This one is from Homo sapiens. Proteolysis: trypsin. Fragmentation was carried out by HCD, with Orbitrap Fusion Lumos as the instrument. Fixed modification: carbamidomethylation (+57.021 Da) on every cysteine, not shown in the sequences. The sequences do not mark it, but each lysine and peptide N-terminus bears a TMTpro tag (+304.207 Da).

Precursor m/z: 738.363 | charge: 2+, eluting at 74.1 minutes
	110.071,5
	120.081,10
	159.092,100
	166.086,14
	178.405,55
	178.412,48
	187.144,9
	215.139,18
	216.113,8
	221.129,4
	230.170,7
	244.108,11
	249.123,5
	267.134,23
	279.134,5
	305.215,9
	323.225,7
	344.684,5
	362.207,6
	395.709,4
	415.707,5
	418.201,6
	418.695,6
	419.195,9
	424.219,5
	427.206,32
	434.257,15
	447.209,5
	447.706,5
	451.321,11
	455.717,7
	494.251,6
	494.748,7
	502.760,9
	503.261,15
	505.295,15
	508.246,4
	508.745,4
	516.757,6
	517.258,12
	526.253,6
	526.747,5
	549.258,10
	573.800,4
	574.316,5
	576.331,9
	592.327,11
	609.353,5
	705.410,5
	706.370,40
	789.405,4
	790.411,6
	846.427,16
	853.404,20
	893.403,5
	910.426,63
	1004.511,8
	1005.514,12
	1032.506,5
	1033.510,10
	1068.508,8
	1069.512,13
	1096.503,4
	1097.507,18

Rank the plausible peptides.
1) EASNM[Oxidation]GWLTF [confident]

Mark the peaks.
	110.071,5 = ?
	120.081,10 = imm. F
	159.092,100 = imm. W
	166.086,14 = y1
	178.405,55 = ?
	178.412,48 = ?
	187.144,9 = internal LT-28
	215.139,18 = internal LT
	216.113,8 = internal GW-28
	221.129,4 = ?
	230.170,7 = ?
	244.108,11 = internal GW
	249.123,5 = y2-18
	267.134,23 = y2
	279.134,5 = ?
	305.215,9 = whole tag
	323.225,7 = ?
	344.684,5 = ?
	362.207,6 = y3-18
	395.709,4 = ?
	415.707,5 = ?
	418.201,6 = ?
	418.695,6 = ?
	419.195,9 = ?
	424.219,5 = ?
	427.206,32 = ?
	434.257,15 = b1
	447.209,5 = ?
	447.706,5 = ?
	451.321,11 = ?
	455.717,7 = ?
	494.251,6 = ?
	494.748,7 = ?
	502.760,9 = ?
	503.261,15 = ?
	505.295,15 = b2
	508.246,4 = ?
	508.745,4 = ?
	516.757,6 = ?
	517.258,12 = ?
	526.253,6 = ?
	526.747,5 = ?
	549.258,10 = ?
	573.800,4 = ?
	574.316,5 = b3-18
	576.331,9 = ?
	592.327,11 = b3
	609.353,5 = ?
	705.410,5 = ?
	706.370,40 = b4
	789.405,4 = b5-64
	790.411,6 = ?
	846.427,16 = b6-64
	853.404,20 = b5
	893.403,5 = b6-17
	910.426,63 = b6
	1004.511,8 = ?
	1005.514,12 = ?
	1032.506,5 = b7-64
	1033.510,10 = ?
	1068.508,8 = a7
	1069.512,13 = ?
	1096.503,4 = b7
	1097.507,18 = ?

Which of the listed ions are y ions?
y1 and y2.

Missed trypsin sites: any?
No.